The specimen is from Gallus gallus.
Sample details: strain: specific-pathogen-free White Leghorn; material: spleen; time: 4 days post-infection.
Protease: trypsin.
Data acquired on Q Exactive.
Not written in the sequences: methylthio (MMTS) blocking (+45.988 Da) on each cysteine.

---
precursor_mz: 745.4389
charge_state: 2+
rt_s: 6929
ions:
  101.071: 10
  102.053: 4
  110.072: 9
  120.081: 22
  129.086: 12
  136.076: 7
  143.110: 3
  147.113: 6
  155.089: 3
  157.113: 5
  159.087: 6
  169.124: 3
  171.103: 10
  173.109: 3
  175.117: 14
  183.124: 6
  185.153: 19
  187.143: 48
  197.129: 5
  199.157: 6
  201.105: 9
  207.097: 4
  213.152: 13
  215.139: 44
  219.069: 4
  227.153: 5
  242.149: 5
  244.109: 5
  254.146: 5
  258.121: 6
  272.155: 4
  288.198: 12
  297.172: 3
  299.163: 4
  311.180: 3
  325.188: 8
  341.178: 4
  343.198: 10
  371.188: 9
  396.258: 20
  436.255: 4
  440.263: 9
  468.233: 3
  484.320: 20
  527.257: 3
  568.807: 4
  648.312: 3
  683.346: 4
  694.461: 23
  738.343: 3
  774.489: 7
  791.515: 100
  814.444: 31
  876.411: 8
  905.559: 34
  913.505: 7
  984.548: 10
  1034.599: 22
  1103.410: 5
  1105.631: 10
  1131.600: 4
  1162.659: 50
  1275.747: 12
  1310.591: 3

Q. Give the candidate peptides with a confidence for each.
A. TLIGAENPPLPVLR
Confidence in the match: 99%

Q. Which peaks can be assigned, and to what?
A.
175.117,y(1)
187.143,a(2)
197.129,b(2)-H2O
215.139,b(2)
242.149,internal IGA
288.198,y(2)
396.258,y(7)^2
484.320,y(4)
694.461,y(6)
774.489,y(7)-NH3
791.515,y(7)
905.559,y(8)
1034.599,y(9)
1105.631,y(10)
1162.659,y(11)
1275.747,y(12)

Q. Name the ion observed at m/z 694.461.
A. The peak at m/z 694.461 is assigned to y(6), which represents the last 6 residues (PLPVLR), charge 1+.

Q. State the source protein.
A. IQ motif containing GTPase activating protein 2 (IQGAP2, A0A8V0Y7K9), residues 855 to 868.

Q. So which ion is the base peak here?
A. What appears at m/z 791.515 is y(7), namely the last 7 residues (PPLPVLR), charge 1+.